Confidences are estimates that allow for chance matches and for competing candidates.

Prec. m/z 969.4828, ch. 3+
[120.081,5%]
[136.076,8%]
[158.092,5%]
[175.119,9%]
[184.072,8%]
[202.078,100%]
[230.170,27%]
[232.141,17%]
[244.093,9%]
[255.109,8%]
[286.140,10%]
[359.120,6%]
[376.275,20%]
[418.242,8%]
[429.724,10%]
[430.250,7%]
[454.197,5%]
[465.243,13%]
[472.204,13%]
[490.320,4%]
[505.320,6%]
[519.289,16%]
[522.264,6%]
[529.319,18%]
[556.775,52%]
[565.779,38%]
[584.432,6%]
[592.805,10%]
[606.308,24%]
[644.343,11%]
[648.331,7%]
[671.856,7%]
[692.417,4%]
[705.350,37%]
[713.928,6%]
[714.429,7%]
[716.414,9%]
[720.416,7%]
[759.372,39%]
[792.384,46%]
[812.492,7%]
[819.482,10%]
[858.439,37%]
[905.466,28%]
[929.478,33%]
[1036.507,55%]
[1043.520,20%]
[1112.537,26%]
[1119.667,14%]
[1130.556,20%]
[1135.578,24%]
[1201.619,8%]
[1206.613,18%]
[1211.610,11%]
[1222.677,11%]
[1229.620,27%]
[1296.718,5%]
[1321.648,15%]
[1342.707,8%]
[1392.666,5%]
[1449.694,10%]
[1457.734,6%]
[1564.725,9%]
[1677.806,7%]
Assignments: {"y_1+": 175.119, "y_2+": 232.141, "y_4+": 418.242, "y_5+": 519.289, "y_6+": 648.331, "y_7+": 705.350, "y_8+": 792.384, "y_9+": 905.466, "y_10+": 1036.507, "y_11+": 1135.578, "y_12+": 1206.613, "y_13+": 1321.648, "y_14+": 1392.666, "y_15+": 1449.694, "y_16+": 1564.725, "y_17+": 1677.806, "b_2+": 430.250, "b_3+": 529.319, "b_4+": 644.343, "b_5+": 759.372, "b_6+": 858.439, "b_7+": 929.478, "b_8+": 1043.520, "b_9+": 1130.556, "b_10+": 1229.620, "b_11+": 1342.707, "b_12+": 1457.734, "y_1-NH3+": 158.092, "b_9-H2O+": 1112.537, "b_10-H2O+": 1211.610, "a_10+": 1201.619, "int. DGA": 244.093, "int. DVA": 286.140, "int. DGAD": 359.120, "intact tag": 230.170}
Peptide: (tmt)-AEVN(deam)DVANSVLDGADAVMLSGETSVGR (secure)
Modifications: a TMT 6/10/11-plex tag on the N-terminus and deamidation on N4
Theoretical neutral mass: 2905.4178 Da
Intensity explained: 60%
Bond coverage: 24 of 26
Precursor neutral mass: 2905.427 Da
Residues whose order the peaks leave open: A1-E2, S24-V25

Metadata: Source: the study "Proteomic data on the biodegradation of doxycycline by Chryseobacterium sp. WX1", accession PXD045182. The specimen is from Chryseobacterium sp. P567. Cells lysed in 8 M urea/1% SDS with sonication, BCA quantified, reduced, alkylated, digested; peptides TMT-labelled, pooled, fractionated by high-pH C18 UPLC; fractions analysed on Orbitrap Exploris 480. The protease used was trypsin. Recorded with HCD fragmentation (instrument: Orbitrap Exploris 480).